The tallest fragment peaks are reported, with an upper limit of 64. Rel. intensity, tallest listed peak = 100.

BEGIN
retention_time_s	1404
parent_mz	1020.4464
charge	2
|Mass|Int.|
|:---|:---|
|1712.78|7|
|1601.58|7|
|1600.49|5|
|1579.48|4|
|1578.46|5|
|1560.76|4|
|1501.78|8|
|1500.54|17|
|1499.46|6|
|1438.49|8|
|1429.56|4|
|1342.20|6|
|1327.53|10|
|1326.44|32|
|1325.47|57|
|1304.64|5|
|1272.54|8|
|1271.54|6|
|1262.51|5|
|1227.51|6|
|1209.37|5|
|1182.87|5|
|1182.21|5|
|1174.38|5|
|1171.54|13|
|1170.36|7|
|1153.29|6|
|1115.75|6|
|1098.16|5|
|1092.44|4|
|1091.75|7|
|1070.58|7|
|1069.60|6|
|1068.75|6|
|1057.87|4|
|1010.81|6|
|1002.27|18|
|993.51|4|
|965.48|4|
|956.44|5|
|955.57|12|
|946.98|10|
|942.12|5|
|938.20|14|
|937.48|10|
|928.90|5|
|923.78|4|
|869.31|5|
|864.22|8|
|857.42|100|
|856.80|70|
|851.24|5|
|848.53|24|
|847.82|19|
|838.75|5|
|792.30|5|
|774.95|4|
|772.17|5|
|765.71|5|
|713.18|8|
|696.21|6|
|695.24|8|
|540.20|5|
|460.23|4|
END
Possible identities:
1. YYPDSGSVTKEN(deam)SATGSFE	highly likely, 95%
Chemical formula: C88H126N20O36
Theoretical neutral mass: 2038.8644 Da
Cleavages seen: 7 of 18
Taxon: Lactiplantibacillus plantarum
Measured neutral mass: 2038.878 Da
Peak labels:
mz,ion
857.42,y17(2+)
1325.47,b12-17
1326.44,b12-17 iso1
848.53,y17-18(2+)
1500.54,b14
1171.54,y11
946.98,b18(2+)
1601.58,b15
1227.51,b11
540.20,y5
869.31,b8
851.24,b8-18
1429.56,b13

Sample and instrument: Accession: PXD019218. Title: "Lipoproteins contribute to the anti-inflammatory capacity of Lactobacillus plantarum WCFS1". Taxonomy: Lactiplantibacillus plantarum WCFS1. Recorded for this sample: strain: WCFS1; material: culture supernatant proteins; medium: chemically defined medium; extract: TCA precipitation, SDS-PAGE gel slices; genotype: lgt deletion mutant; fraction: gel slice 5. The protease here was trypsin. Instrument: LTQ Orbitrap, CID. Fragment tolerance: 0.5 m/z.